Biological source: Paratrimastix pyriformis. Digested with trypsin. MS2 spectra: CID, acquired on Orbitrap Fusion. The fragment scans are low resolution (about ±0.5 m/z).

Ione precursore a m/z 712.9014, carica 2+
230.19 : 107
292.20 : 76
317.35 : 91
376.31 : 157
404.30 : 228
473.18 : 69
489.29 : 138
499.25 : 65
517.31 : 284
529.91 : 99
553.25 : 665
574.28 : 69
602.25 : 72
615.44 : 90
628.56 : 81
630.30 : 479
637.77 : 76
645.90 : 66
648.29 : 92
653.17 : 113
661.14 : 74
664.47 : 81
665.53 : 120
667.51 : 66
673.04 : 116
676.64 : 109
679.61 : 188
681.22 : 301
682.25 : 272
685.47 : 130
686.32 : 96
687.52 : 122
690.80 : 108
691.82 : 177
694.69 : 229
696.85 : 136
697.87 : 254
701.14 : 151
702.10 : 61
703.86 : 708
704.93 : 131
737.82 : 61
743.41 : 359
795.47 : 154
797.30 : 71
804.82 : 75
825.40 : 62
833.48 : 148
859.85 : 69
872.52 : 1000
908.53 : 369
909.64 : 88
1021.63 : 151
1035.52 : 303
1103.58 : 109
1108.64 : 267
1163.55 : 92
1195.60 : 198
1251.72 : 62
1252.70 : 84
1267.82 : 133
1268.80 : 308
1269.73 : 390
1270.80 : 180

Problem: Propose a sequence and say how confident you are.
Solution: [+229.1629]-SSILIEYQSR 0.99

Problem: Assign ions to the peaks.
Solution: 317.35: b1, 376.31: a2, 404.30: b2, 489.29: a3, 499.25: b3-H2O, 517.31: b3, 553.25: y4, 602.25: a4, 630.30: b4, 703.86: prec-H2O++, 743.41: b5, 795.47: y6, 872.52: b6, 908.53: y7, 909.64: y7 M+1, 1021.63: y8, 1035.52: b7, 1108.64: y9, 1163.55: b8